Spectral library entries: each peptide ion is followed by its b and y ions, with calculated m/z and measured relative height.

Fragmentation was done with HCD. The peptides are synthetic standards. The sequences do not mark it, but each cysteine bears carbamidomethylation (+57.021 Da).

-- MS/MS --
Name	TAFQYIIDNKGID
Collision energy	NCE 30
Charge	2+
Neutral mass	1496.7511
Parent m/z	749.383
mz & I(rel) & label \\
134.045 & 6 & y1 \\
173.092 & 69 & b2 \\
247.129 & 7 & y2 \\
304.150 & 3 & y3 \\
320.160 & 49 & b3 \\
432.245 & 34 & y4 \\
448.219 & 42 & b4 \\
525.777 & 1 & y9++ \\
546.288 & 46 & y5 \\
589.806 & 3 & y10++ \\
611.282 & 45 & b5 \\
626.322 & 4 & b11++ \\
661.315 & 72 & y6 \\
663.340 & 3 & y11++ \\
724.366 & 18 & b6 \\
774.399 & 100 & y7 \\
837.451 & 4 & b7 \\
887.483 & 75 & y8 \\
1050.547 & 70 & y9 \\
1178.605 & 13 & y10 \\
1251.637 & 18 & b11 \\
1325.674 & 8 & y11 \\

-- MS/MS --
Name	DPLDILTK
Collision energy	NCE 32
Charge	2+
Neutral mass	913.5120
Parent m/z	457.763
mz & I(rel) & label \\
147.113 & 27 & y1 \\
213.087 & 39 & b2 \\
248.160 & 61 & y2 \\
326.171 & 25 & b3 \\
361.245 & 38 & y3 \\
400.250 & 81 & y7++ \\
441.198 & 19 & b4 \\
474.329 & 34 & y4 \\
554.282 & 8 & b5 \\
589.356 & 100 & y5 \\
667.366 & 2 & b6 \\
702.440 & 88 & y6 \\
799.492 & 6 & y7 \\

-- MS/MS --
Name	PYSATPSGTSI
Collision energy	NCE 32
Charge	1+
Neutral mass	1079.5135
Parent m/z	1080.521
mz & I(rel) & label \\
219.134 & 5 & y2 \\
261.123 & 15 & b2 \\
348.155 & 17 & b3 \\
377.203 & 2 & y4 \\
419.193 & 11 & b4 \\
464.235 & 2 & y5 \\
520.240 & 11 & b5 \\
561.288 & 100 & y6 \\
617.293 & 3 & b6 \\
662.336 & 17 & y7 \\
704.325 & 1 & b7 \\
761.346 & 2 & b8 \\
820.405 & 1 & y9 \\
862.394 & 2 & b9 \\

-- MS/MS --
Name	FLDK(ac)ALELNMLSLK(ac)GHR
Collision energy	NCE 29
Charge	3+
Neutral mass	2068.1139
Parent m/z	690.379
mz & I(rel) & label \\
175.119 & 28 & y1 \\
261.160 & 52 & b2 \\
369.199 & 45 & y3 \\
370.214 & 7 & y6++ \\
376.187 & 25 & b3 \\
539.305 & 34 & y4 \\
546.292 & 9 & b4 \\
549.298 & 10 & y9++ \\
605.840 & 11 & y10++ \\
617.329 & 8 & b5 \\
652.389 & 22 & y5 \\
670.361 & 21 & y11++ \\
726.903 & 44 & y12++ \\
739.421 & 100 & y6 \\
762.422 & 86 & y13++ \\
847.475 & 33 & y14++ \\
852.505 & 70 & y7 \\
859.456 & 12 & b7 \\
904.988 & 91 & y15++ \\
983.545 & 26 & y8 \\
1086.583 & 8 & b9 \\
1097.588 & 55 & y9 \\
1210.672 & 12 & y10 \\
1339.715 & 11 & y11 \\

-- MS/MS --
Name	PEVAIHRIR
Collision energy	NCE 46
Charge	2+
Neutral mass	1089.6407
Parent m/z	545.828
mz & I(rel) & label \\
175.119 & 100 & y1 \\
227.103 & 59 & b2 \\
288.203 & 17 & y2 \\
326.171 & 19 & b3 \\
347.727 & 3 & y5++ \\
383.246 & 5 & y6++ \\
397.208 & 6 & b4 \\
432.780 & 10 & y7++ \\
497.301 & 6 & y8++ \\
581.363 & 7 & y4 \\
694.447 & 4 & y5 \\
765.484 & 5 & y6 \\
803.452 & 4 & b7 \\

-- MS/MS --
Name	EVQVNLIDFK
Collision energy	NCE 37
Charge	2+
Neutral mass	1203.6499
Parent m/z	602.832
mz & I(rel) & label \\
147.113 & 29 & y1 \\
229.118 & 15 & b2 \\
294.181 & 100 & y2 \\
357.177 & 13 & b3 \\
409.208 & 59 & y3 \\
456.245 & 15 & b4 \\
522.292 & 32 & y4 \\
635.376 & 20 & y5 \\
749.419 & 42 & y6 \\
848.488 & 31 & y7 \\
976.546 & 11 & y8 \\

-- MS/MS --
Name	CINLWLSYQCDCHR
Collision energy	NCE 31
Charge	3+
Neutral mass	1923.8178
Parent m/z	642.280
mz & I(rel) & label \\
175.119 & 30 & y1 \\
274.122 & 40 & b2 \\
312.178 & 9 & y2 \\
388.165 & 53 & b3 \\
438.166 & 4 & y6++ \\
472.209 & 24 & y3 \\
501.249 & 21 & b4 \\
519.698 & 19 & y7++ \\
563.214 & 37 & y8++ \\
587.235 & 20 & y4 \\
619.756 & 38 & y9++ \\
687.328 & 8 & b5 \\
712.795 & 38 & y10++ \\
747.266 & 68 & y5 \\
769.337 & 12 & y11++ \\
800.412 & 3 & b6 \\
826.359 & 16 & y12++ \\
875.325 & 51 & y6 \\
1038.388 & 40 & y7 \\
1125.420 & 100 & y8 \\
1238.504 & 42 & y9 \\
1424.583 & 12 & y10 \\

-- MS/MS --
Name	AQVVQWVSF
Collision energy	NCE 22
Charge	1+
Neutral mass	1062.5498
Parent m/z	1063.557
mz & I(rel) & label \\
200.103 & 3 & b2 \\
253.118 & 1 & y2 \\
299.171 & 9 & b3 \\
398.240 & 10 & b4 \\
526.298 & 19 & b5 \\
538.266 & 4 & y4 \\
666.325 & 18 & y5 \\
712.378 & 60 & b6 \\
765.393 & 6 & y6 \\
811.446 & 100 & b7 \\
898.478 & 25 & b8 \\

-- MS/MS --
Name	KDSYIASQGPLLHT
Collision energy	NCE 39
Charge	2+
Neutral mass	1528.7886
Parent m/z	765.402
mz & I(rel) & label \\
244.129 & 45 & b2 \\
257.124 & 100 & y2 \\
331.161 & 15 & b3 \\
370.208 & 14 & y3 \\
475.733 & 3 & b9++ \\
494.225 & 9 & b4 \\
580.345 & 11 & y5 \\
607.309 & 8 & b5 \\
637.367 & 11 & y6 \\
678.346 & 7 & b6 \\
765.378 & 3 & b7 \\
852.457 & 5 & y8 \\
893.436 & 2 & b8 \\
923.495 & 8 & y9 \\
950.458 & 8 & b9 \\
1036.579 & 3 & y10 \\
1160.595 & 3 & b11 \\
1273.679 & 1 & b12 \\